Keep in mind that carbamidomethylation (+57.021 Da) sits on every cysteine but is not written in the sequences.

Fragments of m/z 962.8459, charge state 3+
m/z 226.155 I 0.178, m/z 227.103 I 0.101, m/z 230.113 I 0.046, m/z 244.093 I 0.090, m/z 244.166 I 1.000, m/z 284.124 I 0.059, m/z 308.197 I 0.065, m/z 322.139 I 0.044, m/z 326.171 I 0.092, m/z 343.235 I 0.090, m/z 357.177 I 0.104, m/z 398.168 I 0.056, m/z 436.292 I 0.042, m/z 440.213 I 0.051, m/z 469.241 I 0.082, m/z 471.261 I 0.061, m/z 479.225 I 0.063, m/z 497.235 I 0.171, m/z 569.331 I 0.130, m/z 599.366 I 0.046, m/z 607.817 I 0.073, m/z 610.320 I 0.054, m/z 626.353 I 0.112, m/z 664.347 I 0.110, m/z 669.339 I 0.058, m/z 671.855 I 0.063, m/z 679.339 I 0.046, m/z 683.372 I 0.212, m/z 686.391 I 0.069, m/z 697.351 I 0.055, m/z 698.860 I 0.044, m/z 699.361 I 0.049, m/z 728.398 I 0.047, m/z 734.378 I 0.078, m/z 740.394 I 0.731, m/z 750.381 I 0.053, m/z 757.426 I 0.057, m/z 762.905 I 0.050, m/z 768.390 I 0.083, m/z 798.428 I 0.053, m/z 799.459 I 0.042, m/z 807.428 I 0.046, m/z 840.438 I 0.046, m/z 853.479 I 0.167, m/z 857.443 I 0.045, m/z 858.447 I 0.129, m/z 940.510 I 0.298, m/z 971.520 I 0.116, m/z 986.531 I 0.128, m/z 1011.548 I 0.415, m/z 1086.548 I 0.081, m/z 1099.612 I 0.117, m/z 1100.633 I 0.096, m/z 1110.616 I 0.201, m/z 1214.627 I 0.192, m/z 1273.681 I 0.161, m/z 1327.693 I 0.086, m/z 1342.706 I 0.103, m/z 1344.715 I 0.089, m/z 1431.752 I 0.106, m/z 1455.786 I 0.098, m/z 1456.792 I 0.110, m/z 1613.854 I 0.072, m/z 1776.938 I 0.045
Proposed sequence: KPPIYSATQIDQLSAYVASLGGGPEVPK [almost certain, 99%]
Molecular formula: C131H208N32O41
Calculated mass: 2885.5175 Da
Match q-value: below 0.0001
From protein: Cytochrome bc1 complex cytochrome c subunit (qcrC, Q0RFJ2)
Stretches of unproven order: K1-P2, P3-I4, Y5-S6, T8-Q9, D11-Q12, P24-E25, P27-K28
Matched peaks: 226.155 is b2; 227.103 is PE internal; 230.113 is TQ internal; 244.093 is DQ internal; 244.166 is y2; 284.124 is GPE internal; 308.197 is PPI internal; 322.139 is YSA internal; 326.171 is PEV internal; 343.235 is y3; 357.177 is QID internal; 436.292 is b4; 471.261 is PPIY internal; 569.331 is y5; 626.353 is y6; 664.347 is y14-NH3++; 671.855 is b12++; 683.372 is y7; 686.391 is b6; 728.398 is b13++; 740.394 is y8; 757.426 is b7; 762.905 is b14-H2O++; 798.428 is b15-H2O++; 807.428 is b15++; 853.479 is y9; 940.510 is y10; 986.531 is b9; 1011.548 is y11; 1099.612 is b10; 1110.616 is y12; 1273.681 is y13; 1327.693 is y14-NH3; 1342.706 is b12; 1344.715 is y14; 1431.752 is y15; 1455.786 is b13; 1456.792 is b13 13C; 1613.854 is b15

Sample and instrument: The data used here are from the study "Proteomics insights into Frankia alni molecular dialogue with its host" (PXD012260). The biological material was derived from Frankia alni ACN14a. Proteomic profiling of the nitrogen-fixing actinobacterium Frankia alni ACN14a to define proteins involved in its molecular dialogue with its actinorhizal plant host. Sample conditions: strain: ACN14a. Proteins were cut into peptides with trypsin. The instrument was Q Exactive.